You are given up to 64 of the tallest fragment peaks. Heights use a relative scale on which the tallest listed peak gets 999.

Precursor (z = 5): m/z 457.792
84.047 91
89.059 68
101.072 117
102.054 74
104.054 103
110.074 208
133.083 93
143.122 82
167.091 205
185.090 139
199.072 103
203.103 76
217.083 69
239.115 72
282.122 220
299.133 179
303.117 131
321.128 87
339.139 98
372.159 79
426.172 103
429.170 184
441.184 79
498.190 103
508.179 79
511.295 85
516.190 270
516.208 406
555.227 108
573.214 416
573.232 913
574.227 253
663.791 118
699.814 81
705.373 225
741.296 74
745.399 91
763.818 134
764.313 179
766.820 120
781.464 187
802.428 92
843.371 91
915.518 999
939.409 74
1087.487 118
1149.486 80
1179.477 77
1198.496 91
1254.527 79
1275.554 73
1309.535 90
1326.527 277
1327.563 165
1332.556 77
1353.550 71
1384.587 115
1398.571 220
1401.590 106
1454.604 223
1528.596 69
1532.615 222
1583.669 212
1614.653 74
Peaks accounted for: no assignments
Best candidate: no confident match

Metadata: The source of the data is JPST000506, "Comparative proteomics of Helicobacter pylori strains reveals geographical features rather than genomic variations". Sample conditions: organism: Helicobacter pylori. Digestion: trypsin.